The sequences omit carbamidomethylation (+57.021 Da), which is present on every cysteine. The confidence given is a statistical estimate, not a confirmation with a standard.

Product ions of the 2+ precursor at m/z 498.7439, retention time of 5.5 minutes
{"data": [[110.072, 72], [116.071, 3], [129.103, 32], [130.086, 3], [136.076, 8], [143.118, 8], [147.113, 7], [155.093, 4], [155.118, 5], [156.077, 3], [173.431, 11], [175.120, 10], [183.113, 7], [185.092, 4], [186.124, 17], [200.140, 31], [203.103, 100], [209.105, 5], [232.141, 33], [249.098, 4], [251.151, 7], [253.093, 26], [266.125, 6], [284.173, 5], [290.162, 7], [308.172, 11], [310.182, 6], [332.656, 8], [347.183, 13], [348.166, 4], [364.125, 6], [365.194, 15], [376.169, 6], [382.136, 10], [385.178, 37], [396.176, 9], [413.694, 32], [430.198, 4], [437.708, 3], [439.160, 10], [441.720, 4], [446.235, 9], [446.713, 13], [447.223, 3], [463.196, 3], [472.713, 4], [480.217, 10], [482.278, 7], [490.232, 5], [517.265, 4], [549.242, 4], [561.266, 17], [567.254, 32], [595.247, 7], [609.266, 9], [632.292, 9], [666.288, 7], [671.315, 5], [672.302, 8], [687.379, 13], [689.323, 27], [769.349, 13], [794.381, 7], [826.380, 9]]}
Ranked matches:
- AVHQDVDGR, fairly high, 90%
Formula: C40H65N15O15; Monoisotopic mass: 995.4785 Da; Backbone bonds with an ion: 6 of 8; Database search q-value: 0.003; Protein match: Ketol-acid reductoisomerase, chloroplastic (At3g58610, Q05758); Species: Arabidopsis thaliana; Precursor neutral mass: 995.473 Da; Termini: one end was not made by the enzyme; Order not shown by the fragments: A1-V2, V6-D7
Explained peaks:
ion	m/z
imm. H	110.072
a2	143.118
y1	175.120
y2	232.141
b3-H2O	290.162
b3	308.172
internal VHQ	365.194
y7²⁺	413.694
y4	446.235
internal VHQD	480.217
prec-NH3²⁺	490.232
y5	561.266
y6-H2O	671.315
y6-NH3	672.302
y6	689.323
y7	826.380

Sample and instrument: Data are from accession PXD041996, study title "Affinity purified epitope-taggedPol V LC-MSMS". The sample was sourced from Arabidopsis thaliana. RNA polymerase V was affinity purified from an Arabidopsis thaliana T87 cell line stably expressing FLAG-tagged NRPE1 and analysed by LC-MS/MS to confirm its subunit composition, supporting a cryo-EM structure of the Pol V elongation complex bound to KTF1. A single run was acquired. Sample conditions: strain: T87 cell line; material: cultured cells; genotype: stably expressing 3xFLAG-10xHis-NRPE1 and GFP; extract: anti-FLAG affinity purified Pol V complex; medium: JPL3 medium. Protein cleavage by trypsin. Tandem mass spectra were obtained on Q Exactive by means of HCD fragmentation.